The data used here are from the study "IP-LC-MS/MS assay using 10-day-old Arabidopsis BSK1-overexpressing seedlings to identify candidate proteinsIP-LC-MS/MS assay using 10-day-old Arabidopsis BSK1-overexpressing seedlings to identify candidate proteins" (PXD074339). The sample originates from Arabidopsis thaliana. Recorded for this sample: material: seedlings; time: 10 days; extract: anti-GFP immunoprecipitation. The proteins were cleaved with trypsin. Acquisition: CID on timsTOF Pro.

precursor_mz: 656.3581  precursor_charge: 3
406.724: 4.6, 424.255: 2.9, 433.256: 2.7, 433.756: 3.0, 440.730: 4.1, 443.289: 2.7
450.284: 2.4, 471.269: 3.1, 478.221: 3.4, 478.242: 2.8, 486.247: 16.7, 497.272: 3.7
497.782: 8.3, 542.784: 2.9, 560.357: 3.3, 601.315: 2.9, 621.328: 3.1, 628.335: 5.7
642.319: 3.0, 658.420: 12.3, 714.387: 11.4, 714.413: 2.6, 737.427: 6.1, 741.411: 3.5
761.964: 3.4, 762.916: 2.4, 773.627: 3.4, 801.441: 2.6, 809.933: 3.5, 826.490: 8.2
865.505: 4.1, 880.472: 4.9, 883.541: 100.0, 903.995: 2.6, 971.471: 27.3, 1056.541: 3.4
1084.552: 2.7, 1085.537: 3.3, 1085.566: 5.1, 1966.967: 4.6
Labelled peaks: 433.76 -> y8-17^2 | 486.25 -> b8^2 | 542.78 -> b9^2 | 658.42 -> y6 | 714.39 -> b6 | 883.54 -> y8 | 971.47 -> b8 | 1084.55 -> b9
Best match: DSIERLPC[Carbamidomethyl]IPQVVLEAK
Est. probability: 90%
PTMs: carbamidomethylation on C8 | Monoisotopic mass: 1966.0557 Da | Precursor error: -1.7 ppm | Explained intensity: 59% | Bonds covered: 4 of 16